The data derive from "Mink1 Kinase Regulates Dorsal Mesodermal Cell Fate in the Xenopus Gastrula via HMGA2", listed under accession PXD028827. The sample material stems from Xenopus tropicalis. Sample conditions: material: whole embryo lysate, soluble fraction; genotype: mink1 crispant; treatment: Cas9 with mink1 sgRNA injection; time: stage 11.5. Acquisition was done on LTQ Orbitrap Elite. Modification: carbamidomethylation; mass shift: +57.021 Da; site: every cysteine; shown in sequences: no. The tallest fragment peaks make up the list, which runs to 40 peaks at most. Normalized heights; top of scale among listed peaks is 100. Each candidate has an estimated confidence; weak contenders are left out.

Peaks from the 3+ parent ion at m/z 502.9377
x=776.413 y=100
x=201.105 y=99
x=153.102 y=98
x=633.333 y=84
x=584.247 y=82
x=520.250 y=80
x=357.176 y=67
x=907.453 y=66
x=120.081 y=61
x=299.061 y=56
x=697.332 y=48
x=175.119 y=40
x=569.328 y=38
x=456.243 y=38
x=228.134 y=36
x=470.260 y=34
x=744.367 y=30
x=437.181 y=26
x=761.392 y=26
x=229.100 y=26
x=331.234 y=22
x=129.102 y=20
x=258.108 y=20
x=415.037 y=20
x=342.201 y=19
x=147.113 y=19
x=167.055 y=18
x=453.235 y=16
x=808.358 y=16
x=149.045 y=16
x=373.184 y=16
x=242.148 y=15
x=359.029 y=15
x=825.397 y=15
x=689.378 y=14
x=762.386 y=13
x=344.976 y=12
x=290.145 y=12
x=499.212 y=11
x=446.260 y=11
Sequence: VQEVLLQLFM[+15.9949]DR (confidence 0.99)
Elemental formula: C67H111N17O20S
Calculated mass: 1505.7912 Da
Precursor mass error: +0.0 ppm
Intensity explained: 52%
Backbone bonds with an ion: 10 of 11
Residues the ladder does not order: V1-Q2
Annotation:
120.081  imm F
175.119  y1+
228.134  b2+
290.145  y2+
342.201  internal-EVL
357.176  b3+
373.184  y3-CH4SO+
437.181  y3+
456.243  b4+
470.260  internal-QEVL
520.250  y4-CH4SO+
569.328  b5+
584.247  y4+
633.333  y5-CH4SO+
697.332  y5+
761.392  y6-CH4SO+
762.386  y6-CH4SO+ iso1
808.358  y6-NH3+
825.397  y6+